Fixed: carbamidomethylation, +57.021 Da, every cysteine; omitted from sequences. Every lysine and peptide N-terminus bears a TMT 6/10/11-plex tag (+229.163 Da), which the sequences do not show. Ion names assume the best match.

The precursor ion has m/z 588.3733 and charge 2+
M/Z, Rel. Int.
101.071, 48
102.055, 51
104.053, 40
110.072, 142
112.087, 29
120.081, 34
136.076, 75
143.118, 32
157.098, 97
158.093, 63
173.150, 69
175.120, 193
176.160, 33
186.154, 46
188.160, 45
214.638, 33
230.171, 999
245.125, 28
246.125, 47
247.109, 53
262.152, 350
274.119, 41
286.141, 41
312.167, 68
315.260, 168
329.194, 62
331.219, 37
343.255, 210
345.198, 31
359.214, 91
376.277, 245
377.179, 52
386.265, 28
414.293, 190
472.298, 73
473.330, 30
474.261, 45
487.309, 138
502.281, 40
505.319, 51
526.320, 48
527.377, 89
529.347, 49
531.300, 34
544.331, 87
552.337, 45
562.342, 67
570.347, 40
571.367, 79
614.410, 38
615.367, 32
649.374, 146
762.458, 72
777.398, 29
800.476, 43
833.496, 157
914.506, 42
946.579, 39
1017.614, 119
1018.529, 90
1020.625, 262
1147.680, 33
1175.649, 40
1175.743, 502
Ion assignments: imm(E) 102.055, tag ion 230.171, a1 315.260, b1 343.255, y1 376.277, b2 414.293, y2-H2O 487.309, y2 505.319, b3 527.377, y3-H2O 544.331, y3 562.342, b4 614.410, y4 649.374, y5 762.458, b6 800.476, y6 833.496, p 1175.743
Possible peptides:
#1 IALSGEK - low, 50%
#2 LALSGEK - low, 50%
Neutral mass: 1174.732 Da

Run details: This one is from Homo sapiens. Sample conditions: strain: iPSC line with NKX2-1 GFP and SFTPC tdTomato reporters; material: iPSC-derived alveolar epithelial type 2 cells; genotype: doxycycline-inducible KRAS G12D in AAVS1; extract: whole proteome; tmt mix: doxycycline vs vehicle. Digested with trypsin. Instrument for these spectra: Q Exactive HF-X. Multiply charged fragments may be listed at their singly charged m/z, since the data were charge-deconvoluted.